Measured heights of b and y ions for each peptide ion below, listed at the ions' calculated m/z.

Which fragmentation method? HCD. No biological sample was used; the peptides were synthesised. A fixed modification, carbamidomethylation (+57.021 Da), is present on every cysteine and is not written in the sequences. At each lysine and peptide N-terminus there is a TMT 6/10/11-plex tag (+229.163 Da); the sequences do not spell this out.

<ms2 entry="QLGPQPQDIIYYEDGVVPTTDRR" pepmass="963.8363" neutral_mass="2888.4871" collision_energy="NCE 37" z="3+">
<mz_values>166.11 175.12 331.22 358.23 373.20 422.74 446.25 471.31 500.78 528.33 547.29 558.29 622.82 625.39 648.34 704.35 745.40 753.45 785.88 842.42 844.46 898.96 978.56 1000.55 1069.03 1093.58 1115.58 1181.59 1206.67 1210.10 1244.62 1266.64 1319.75 1358.19 1407.69 1482.82 1570.75 1645.88</mz_values>
<intensity_values>4 26 36 36 25 7 1 24 57 30 12 5 1 3 1 4 11 100 4 2 9 10 5 10 7 34 3 4 13 6 2 5 9 4 1 3 2 1</intensity_values>
<annotation>"y2^2+" "y1" "y2" "b1" "y6^2+" "y7^2+" "y3" "b2" "y9^2+" "b3" "y4" "y10^2+" "y11^2+" "b4" "y5" "y12^2+" "y6" "b5" "y13^2+" "y14^2+" "y7" "y15^2+" "b7" "y9" "y18^2+" "b8" "y10" "y20^2+" "b9" "y21^2+" "y11" "y22^2+" "b10" "b22^2+" "y12" "b11" "y13" "b12"</annotation>
</ms2>

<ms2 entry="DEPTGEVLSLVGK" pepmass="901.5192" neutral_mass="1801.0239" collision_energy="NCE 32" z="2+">
<mz_values>345.20 376.28 433.30 474.24 532.37 571.29 645.45 664.90 672.34 729.36 732.48 845.57 858.40 944.63 957.47 1070.56 1073.68 1130.70 1157.59 1231.75 1270.67 1328.80 1369.74 1426.76 1457.84</mz_values>
<intensity_values>44 23 71 100 36 7 18 4 10 7 38 29 37 20 27 24 5 12 17 5 15 55 22 6 12</intensity_values>
<annotation>"b1" "y1" "y2" "b2" "y3" "b3" "y4" "y11^2+" "b4" "b5" "y5" "y6" "b6" "y7" "b7" "b8" "y8" "y9" "b9" "y10" "b10" "y11" "b11" "b12" "y12"</annotation>
</ms2>

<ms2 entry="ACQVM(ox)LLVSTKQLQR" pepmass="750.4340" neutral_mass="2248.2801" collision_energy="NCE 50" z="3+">
<mz_values>175.12 301.21 303.18 416.26 451.29 461.24 501.82 544.32 545.33 589.30 594.87 651.41 688.36 835.40 901.58 948.48 1002.63 1089.66 1188.73 1301.81 1414.89</mz_values>
<intensity_values>43 51 7 7 9 63 4 9 5 100 1 2 51 7 4 2 4 10 8 4 2</intensity_values>
<annotation>"y1" "b1" "y2" "y3" "y5^2+" "b2" "y6^2+" "y4" "y7^2+" "b3" "y8^2+" "y9^2+" "b4" "b5" "y5" "b6" "y6" "y7" "y8" "y9" "y10"</annotation>
</ms2>

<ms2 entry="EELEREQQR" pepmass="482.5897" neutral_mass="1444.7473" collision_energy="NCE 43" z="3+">
<mz_values>175.12 303.18 358.69 359.21 423.21 431.24 443.75 479.76 488.26 508.27 544.28 560.28 572.30 601.34 730.38</mz_values>
<intensity_values>91 15 23 40 5 31 14 27 100 11 15 35 19 35 24</intensity_values>
<annotation>"y1" "y2" "y5^2+" "b1" "y6^2+" "y3" "b5^2+" "y7^2+" "b2" "b6^2+" "y8^2+" "y4" "b7^2+" "b3" "b4"</annotation>
</ms2>

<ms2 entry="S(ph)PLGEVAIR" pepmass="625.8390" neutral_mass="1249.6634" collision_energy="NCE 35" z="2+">
<mz_values>175.12 288.20 359.24 397.17 458.31 587.35 607.31 644.37 664.33 757.46 793.37 854.51 892.44 963.47 1076.56</mz_values>
<intensity_values>55 4 6 90 28 4 8 17 4 6 15 100 8 10 4</intensity_values>
<annotation>"y1" "y2" "y3" "b1" "y4" "y5" "b3" "y6" "b4" "y7" "b5" "y8" "b6" "b7" "b8"</annotation>
</ms2>

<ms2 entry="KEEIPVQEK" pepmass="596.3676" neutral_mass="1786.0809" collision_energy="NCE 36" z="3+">
<mz_values>358.74 366.73 376.28 415.25 423.26 479.80 505.32 528.33 577.86 587.43 633.38 641.89 706.41 716.47 732.45 829.50 845.51 942.58 958.60 1071.62</mz_values>
<intensity_values>11 2 17 15 100 49 18 22 16 2 38 8 2 2 20 53 21 3 20 2</intensity_values>
<annotation>"b2^2+" "y4^2+" "y1" "y5^2+" "b3^2+" "b4^2+" "y2" "b5^2+" "b6^2+" "b1" "y3" "b7^2+" "b8^2+" "b2" "y4" "y5" "b3" "y6" "b4" "y7"</annotation>
</ms2>

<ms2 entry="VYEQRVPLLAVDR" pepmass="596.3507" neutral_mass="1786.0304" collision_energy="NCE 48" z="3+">
<mz_values>175.12 290.15 329.24 389.21 392.24 453.26 460.25 492.30 502.79 551.32 573.34 583.85 607.86 621.34 664.40 686.42 729.91 749.40 783.47 882.54 1214.71</mz_values>
<intensity_values>100 7 48 5 2 20 10 33 6 3 15 5 10 32 6 8 2 10 31 8 2</intensity_values>
<annotation>"y1" "y2" "b1" "y3" "y7^2+" "b5^2+" "y4" "b2" "b6^2+" "b7^2+" "y5" "y10^2+" "b8^2+" "b3" "b9^2+" "y6" "y12^2+" "b4" "y7" "y8" "b8"</annotation>
</ms2>

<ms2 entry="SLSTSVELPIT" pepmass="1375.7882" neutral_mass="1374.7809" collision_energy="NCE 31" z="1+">
<mz_values>317.20 330.20 430.29 517.32 618.37 705.40 804.47 933.51 1046.59 1143.65 1256.73</mz_values>
<intensity_values>4 2 5 6 8 22 21 100 54 4 4</intensity_values>
<annotation>"b1" "y3" "b2" "b3" "b4" "b5" "b6" "b7" "b8" "b9" "b10"</annotation>
</ms2>

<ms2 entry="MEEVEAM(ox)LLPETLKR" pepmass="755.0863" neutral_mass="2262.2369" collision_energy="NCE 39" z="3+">
<mz_values>175.12 323.23 361.21 373.76 438.28 486.81 490.25 532.38 543.35 599.89 619.30 645.46 718.36 746.51 847.41 875.55 918.44 972.60 1065.48 1085.69 1198.77</mz_values>
<intensity_values>32 4 19 16 2 32 25 4 8 5 69 3 56 12 79 6 68 100 13 16 9</intensity_values>
<annotation>"y1" "y3^2+" "b1" "y4^2+" "y5^2+" "y6^2+" "b2" "y2" "y7^2+" "y8^2+" "b3" "y3" "b4" "y4" "b5" "y5" "b6" "y6" "b7" "y7" "y8"</annotation>
</ms2>